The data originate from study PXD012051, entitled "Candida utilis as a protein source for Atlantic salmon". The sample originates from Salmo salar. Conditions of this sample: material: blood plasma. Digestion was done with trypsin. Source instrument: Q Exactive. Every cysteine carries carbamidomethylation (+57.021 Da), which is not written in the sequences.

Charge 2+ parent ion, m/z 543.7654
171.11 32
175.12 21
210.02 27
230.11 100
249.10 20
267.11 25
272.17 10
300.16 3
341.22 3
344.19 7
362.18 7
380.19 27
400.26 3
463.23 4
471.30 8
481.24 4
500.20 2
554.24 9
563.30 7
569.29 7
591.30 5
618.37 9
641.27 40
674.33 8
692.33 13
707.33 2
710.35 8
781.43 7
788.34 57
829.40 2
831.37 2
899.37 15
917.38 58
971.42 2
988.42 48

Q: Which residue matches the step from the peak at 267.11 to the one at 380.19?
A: A gap of 113.08 fits leucine or isoleucine (L/I), residue mass 113.08.

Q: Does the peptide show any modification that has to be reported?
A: None to report.

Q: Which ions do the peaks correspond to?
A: 230.11 y_2, 707.33 y_6, 267.11 b_2, 380.19 b_3, 481.24 b_4, 710.35 b_6, 249.10 b_2-H2O, 362.18 b_3-H2O, 463.23 b_4-H2O, 692.33 b_6-H2O

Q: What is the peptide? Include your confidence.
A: EHITQTFPN
Estimated confidence: secure, 99%